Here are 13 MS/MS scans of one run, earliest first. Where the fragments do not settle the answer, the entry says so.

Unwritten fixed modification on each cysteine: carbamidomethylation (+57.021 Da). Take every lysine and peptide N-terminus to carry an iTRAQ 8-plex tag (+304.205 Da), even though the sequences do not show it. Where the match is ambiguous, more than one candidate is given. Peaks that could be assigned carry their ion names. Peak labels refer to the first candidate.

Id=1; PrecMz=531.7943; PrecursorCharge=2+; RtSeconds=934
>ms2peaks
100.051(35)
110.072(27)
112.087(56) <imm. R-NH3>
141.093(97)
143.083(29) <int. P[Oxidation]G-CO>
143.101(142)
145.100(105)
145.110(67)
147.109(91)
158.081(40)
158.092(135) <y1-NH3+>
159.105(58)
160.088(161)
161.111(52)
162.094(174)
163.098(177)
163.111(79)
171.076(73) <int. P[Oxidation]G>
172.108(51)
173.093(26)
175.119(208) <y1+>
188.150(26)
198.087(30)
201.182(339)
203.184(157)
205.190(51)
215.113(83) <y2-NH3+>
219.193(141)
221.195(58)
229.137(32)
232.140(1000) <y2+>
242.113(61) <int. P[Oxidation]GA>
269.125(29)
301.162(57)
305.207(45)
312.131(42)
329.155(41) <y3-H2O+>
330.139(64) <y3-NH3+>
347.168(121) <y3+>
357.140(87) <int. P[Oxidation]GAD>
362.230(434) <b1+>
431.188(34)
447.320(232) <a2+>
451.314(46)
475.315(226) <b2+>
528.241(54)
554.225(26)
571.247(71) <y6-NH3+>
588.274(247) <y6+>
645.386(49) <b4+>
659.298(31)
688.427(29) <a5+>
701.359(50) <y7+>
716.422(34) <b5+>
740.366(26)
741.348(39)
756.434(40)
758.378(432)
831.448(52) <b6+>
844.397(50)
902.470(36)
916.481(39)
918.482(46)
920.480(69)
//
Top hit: GLP[Oxidation]GADGR (75%); or another sequence or form (25%)

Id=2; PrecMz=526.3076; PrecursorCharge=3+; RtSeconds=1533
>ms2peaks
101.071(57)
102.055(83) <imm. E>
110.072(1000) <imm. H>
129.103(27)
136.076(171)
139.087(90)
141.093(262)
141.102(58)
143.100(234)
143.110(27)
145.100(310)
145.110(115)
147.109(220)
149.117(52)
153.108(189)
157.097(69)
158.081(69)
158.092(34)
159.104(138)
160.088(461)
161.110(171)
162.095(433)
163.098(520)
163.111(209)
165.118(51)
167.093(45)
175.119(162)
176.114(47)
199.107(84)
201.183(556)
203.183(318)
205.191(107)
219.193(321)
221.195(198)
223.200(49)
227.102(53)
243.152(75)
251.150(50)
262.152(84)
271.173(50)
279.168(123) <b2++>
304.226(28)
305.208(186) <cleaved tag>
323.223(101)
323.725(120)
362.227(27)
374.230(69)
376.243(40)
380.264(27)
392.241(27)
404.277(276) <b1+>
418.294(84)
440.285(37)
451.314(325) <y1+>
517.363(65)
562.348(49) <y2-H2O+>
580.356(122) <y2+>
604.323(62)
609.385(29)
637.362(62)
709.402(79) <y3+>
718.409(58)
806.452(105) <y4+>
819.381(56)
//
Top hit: VH[Oxidation]LTPEEK (65%); or VHLTP[Oxidation]EEK (10%); or another sequence or form (25%)

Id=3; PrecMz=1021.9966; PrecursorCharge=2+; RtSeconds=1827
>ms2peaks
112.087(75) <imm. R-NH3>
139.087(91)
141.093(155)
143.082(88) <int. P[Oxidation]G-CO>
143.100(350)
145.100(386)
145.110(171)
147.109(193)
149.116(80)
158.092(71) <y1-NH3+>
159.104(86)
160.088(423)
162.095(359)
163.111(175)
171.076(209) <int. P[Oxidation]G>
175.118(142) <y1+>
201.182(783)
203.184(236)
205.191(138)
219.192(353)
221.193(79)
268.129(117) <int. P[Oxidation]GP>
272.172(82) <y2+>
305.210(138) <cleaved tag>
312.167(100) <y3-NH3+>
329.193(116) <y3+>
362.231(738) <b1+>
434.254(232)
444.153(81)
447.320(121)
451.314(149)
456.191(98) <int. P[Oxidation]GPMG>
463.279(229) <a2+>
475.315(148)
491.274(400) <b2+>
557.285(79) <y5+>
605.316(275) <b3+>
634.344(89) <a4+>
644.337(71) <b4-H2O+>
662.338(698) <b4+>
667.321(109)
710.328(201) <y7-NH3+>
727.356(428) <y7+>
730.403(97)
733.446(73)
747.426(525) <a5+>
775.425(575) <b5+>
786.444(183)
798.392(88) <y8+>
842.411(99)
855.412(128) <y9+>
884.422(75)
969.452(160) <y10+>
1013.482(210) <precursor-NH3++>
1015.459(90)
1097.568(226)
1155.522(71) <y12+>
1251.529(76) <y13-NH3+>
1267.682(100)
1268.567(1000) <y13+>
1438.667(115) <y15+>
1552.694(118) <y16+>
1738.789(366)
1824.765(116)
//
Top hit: GENGLP[Oxidation]GENGAP[Oxidation]GPMGPR (75%); or another sequence or form (25%)

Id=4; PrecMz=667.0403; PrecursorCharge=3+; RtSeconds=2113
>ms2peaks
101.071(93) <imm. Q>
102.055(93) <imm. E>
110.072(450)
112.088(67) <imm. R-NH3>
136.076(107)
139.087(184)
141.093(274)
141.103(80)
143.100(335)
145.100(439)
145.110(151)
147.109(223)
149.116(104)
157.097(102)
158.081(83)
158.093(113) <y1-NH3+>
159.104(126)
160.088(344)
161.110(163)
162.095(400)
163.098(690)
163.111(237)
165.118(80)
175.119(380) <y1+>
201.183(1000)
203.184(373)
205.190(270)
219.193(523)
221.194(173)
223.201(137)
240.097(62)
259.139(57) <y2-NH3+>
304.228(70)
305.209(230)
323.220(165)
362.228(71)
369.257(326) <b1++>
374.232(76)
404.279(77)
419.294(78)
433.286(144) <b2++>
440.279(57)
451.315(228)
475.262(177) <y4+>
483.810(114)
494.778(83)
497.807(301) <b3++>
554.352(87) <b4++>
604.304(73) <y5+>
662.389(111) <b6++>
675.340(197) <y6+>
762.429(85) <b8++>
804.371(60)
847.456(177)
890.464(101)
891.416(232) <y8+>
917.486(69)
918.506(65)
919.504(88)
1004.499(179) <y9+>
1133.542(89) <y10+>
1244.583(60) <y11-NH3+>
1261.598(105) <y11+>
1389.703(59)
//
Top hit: KQELSEAEQATR via the M+1 peak (99%)
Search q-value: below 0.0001 | Organism: Homo sapiens | Order not shown by the fragments: S5-E6, Q9-T11

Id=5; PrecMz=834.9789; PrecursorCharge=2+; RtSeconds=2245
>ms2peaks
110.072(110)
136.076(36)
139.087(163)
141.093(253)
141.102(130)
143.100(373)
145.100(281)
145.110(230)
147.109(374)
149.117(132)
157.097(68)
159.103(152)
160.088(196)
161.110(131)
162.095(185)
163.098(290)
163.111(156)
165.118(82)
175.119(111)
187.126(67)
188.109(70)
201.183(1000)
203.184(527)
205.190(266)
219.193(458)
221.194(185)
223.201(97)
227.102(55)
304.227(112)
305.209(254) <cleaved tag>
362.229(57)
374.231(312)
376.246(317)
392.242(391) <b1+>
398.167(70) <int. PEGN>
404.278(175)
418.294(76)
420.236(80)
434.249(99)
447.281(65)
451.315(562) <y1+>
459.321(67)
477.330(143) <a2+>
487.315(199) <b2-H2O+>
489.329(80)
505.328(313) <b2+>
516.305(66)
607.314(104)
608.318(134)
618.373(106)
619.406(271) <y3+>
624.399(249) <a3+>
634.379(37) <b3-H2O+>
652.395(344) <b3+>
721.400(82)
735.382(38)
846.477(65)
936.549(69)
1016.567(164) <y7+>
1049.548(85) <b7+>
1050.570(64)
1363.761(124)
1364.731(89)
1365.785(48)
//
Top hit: SLFPEGNPAK via the M+1 peak (98%)
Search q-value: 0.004 | Organism: Homo sapiens | Order not shown by the fragments: P4-N7, P8-A9

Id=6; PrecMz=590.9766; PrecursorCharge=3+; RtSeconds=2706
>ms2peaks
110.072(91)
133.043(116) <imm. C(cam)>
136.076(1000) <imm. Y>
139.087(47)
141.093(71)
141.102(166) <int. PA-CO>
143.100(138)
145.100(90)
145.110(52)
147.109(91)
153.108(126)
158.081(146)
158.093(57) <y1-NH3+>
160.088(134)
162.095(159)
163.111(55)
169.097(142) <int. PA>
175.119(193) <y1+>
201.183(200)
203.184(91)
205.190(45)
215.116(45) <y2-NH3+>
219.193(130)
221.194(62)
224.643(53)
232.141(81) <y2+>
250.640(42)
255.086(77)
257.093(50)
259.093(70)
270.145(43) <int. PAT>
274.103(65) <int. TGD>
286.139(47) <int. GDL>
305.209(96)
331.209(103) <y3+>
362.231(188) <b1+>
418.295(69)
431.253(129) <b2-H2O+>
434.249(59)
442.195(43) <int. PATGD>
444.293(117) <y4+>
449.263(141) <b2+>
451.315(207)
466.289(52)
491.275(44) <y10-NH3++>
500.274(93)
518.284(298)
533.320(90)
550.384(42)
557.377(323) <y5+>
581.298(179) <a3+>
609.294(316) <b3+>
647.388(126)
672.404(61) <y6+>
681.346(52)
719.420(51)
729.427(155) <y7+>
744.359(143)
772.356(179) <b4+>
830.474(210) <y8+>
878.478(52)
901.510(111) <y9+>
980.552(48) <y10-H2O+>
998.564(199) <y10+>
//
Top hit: GSCYPATGDLLVGR via the M+1 peak (99%)
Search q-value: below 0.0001 | Organism: Homo sapiens | Order not shown by the fragments: none

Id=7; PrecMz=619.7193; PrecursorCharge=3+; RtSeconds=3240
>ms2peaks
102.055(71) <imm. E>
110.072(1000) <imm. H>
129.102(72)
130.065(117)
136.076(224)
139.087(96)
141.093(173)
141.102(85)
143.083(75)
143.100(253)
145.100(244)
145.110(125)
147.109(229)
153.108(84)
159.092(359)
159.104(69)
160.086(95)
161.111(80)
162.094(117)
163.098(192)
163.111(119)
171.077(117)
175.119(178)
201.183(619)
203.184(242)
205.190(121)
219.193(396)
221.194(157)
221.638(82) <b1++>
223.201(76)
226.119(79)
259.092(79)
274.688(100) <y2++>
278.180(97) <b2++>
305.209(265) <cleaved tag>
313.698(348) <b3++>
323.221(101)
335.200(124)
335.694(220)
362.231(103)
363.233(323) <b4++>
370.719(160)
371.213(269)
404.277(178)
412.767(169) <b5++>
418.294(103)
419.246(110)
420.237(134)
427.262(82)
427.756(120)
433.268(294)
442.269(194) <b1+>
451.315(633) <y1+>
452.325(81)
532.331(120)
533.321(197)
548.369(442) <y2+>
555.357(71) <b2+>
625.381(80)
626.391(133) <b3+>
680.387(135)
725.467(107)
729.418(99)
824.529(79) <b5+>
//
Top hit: HIAVVLEEIPK via the M+1 peak (99%)
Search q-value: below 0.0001 | Organism: Homo sapiens | Order not shown by the fragments: L6-I9

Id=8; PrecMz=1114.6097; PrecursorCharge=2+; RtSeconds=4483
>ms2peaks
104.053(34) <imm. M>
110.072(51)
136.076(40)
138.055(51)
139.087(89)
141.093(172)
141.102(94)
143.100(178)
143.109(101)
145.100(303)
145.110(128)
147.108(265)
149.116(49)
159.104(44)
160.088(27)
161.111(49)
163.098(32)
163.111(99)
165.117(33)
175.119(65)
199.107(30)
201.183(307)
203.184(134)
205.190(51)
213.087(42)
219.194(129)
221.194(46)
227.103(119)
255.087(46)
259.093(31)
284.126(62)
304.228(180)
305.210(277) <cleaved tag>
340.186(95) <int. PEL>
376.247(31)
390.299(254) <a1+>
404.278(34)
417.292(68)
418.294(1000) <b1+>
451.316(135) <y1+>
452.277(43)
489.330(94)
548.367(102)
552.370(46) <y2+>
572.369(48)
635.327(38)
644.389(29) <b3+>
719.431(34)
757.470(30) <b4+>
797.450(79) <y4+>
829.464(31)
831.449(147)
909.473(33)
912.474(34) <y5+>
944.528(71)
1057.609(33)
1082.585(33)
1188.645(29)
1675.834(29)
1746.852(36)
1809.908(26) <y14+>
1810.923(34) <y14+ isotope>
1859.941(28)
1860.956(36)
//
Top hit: IPELLASGMVDNMTK via the M+1 peak (99%)
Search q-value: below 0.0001 | Organism: Homo sapiens | Order not shown by the fragments: P2-E3, L5-V10, N12-M13

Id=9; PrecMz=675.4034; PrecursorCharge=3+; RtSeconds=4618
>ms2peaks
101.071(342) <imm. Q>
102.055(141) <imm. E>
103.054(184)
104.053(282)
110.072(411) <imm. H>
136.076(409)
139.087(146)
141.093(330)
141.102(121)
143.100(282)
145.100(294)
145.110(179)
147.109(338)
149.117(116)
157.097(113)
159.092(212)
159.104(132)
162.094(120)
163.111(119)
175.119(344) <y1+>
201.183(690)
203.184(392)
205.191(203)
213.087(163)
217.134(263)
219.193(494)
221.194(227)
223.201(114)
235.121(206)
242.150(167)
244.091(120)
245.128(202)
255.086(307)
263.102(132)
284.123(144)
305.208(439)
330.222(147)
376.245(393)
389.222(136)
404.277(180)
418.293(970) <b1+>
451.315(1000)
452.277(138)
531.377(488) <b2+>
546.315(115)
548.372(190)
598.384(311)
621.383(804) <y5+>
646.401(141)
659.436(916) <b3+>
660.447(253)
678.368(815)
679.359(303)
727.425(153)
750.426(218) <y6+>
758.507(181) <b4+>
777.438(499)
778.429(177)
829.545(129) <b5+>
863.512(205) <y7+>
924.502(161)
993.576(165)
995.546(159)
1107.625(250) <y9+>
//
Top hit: LLQVASPFLEPHLVR via the M+1 peak (99%)
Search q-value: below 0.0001 | Organism: Homo sapiens | Order not shown by the fragments: P7-F8, P11-V14

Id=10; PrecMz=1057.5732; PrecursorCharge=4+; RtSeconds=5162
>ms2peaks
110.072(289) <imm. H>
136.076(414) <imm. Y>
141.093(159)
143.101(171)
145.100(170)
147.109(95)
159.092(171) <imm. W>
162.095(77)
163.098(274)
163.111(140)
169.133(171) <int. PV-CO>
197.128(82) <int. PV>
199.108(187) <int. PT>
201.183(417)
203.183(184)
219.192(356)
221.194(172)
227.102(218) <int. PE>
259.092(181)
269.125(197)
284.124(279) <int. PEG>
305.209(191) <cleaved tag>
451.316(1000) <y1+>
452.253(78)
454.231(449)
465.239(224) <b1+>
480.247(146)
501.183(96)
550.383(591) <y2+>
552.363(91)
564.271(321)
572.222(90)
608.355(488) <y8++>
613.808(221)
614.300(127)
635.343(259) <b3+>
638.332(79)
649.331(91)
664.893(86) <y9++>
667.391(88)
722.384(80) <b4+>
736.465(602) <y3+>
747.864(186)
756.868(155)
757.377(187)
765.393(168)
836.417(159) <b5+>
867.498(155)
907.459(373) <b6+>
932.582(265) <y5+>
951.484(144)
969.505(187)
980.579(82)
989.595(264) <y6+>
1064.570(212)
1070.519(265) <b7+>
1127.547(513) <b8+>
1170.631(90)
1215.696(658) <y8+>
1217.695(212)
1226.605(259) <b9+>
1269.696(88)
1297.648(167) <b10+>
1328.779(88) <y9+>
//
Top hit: CVASNAYGVAQSVVNLSVHGPPTVSVLPEGPVWVK via the M+1 peak (80%); or CVASNAYGVAQSVVN[Deamidated]LSVHGPPTVSVLPEGPVWVK (10%)
Organism: Homo sapiens

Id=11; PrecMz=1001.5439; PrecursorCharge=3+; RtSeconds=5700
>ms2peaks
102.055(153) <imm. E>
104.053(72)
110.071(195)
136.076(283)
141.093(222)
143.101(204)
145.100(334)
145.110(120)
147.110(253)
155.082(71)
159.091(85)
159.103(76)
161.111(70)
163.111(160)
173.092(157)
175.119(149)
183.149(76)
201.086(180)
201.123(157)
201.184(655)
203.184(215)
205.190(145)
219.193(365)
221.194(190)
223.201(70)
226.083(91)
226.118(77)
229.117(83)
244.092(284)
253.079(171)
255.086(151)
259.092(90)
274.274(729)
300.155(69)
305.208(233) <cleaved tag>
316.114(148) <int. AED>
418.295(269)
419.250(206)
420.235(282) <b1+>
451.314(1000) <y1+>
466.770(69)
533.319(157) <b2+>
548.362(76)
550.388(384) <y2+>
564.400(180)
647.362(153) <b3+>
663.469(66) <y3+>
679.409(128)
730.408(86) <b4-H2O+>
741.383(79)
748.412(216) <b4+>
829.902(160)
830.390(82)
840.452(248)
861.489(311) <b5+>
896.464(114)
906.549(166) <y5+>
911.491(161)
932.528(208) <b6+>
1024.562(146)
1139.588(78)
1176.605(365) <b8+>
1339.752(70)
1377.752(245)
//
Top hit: DLNTLAEDLLSSGTFN[Deamidated]VDQIVK via the M+1 peak (50%); or DLNTLAEDLLSSGTFNVDQIVK via the M+2 peak (40%)
Organism: Homo sapiens

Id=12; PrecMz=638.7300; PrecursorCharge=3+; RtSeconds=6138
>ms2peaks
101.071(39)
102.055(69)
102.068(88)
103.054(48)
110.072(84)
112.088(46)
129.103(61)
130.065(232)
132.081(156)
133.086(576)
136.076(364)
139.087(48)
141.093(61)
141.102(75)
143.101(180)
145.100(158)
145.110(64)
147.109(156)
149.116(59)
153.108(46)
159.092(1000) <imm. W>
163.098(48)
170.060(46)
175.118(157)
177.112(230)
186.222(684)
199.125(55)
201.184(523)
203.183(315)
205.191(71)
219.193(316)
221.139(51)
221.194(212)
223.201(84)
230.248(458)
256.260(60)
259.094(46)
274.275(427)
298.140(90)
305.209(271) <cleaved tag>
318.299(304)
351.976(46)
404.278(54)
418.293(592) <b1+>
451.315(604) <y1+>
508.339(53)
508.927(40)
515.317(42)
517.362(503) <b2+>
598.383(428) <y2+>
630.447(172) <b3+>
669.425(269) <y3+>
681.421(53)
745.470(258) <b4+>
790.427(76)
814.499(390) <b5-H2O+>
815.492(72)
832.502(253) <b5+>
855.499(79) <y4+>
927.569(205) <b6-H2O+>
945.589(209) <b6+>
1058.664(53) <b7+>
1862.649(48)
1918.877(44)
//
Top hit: LVLDSIIWAFK via the M+1 peak (99%)
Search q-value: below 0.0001 | Organism: Homo sapiens | Order not shown by the fragments: none

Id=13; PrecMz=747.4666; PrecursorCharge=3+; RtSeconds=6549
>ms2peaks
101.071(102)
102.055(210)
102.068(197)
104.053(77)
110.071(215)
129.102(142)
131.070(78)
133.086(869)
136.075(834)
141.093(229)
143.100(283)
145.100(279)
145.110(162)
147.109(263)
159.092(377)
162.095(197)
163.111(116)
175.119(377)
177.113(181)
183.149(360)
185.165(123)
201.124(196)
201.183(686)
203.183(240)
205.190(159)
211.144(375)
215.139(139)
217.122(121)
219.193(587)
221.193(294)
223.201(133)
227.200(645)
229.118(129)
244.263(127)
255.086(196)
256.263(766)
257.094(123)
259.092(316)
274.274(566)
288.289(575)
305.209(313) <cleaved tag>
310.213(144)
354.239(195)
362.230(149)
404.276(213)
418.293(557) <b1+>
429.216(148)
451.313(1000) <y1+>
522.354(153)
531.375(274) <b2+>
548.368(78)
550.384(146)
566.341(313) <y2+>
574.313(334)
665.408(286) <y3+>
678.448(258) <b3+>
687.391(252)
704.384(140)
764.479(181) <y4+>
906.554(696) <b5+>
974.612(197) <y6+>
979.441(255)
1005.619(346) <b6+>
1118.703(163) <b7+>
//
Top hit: ILFLDVLFPLVVDK via the M+1 peak (99%)
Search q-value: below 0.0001 | Organism: Homo sapiens | Order not shown by the fragments: L4-D5, P9-L10

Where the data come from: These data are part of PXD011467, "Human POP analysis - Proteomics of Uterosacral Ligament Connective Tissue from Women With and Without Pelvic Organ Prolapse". Sampled organism(s): Homo sapiens. Recorded for this sample: material: uterosacral ligament connective tissue. The protease used was trypsin. MS/MS acquired on Q Exactive.